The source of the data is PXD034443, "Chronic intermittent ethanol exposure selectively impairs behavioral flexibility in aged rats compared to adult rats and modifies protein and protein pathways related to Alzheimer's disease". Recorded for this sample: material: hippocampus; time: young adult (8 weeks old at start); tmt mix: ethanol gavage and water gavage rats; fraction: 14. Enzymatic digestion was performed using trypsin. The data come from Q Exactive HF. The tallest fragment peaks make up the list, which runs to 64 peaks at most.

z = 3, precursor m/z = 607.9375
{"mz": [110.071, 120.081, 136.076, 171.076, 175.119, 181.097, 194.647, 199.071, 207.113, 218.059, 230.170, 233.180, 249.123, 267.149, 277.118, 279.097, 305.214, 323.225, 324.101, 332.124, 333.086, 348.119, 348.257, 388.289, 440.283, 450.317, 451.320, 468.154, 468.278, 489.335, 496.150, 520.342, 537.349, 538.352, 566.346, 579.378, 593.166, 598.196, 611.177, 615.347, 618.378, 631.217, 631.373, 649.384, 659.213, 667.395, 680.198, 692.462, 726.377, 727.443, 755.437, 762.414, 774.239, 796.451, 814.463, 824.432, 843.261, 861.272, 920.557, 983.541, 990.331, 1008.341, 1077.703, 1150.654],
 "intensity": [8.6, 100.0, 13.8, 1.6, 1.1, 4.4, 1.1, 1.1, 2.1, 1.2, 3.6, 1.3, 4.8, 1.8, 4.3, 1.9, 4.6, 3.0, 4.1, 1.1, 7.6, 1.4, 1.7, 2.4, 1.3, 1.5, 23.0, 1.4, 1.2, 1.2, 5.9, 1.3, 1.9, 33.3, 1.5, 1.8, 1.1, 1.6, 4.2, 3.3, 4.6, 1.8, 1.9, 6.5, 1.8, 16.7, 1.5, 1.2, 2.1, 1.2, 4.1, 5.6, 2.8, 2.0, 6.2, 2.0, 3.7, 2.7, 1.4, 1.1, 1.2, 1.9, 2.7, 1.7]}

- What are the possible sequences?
  YC[+57.0215]GDYDSFFESK[+304.2071]
Est. probability: 99%

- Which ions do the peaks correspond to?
  imm. F = 120.081, imm. Y = 136.076, internal C[+57.0215]G = 218.059, internal FE-CO = 249.123, internal FE = 277.118, internal DY = 279.097, tag ion = 305.214, b2 = 324.101, internal C[+57.0215]GD = 333.086, y1 = 451.320, a4 = 468.154, b4 = 496.150, y2-H2O = 520.342, y2 = 538.352, a5 = 631.217, y3-H2O = 649.384, b5 = 659.213, y3 = 667.395, b6 = 774.239, y4-H2O = 796.451, y4 = 814.463, b7-H2O = 843.261, b7 = 861.272, b8-H2O = 990.331, b8 = 1008.341

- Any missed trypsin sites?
  No, none.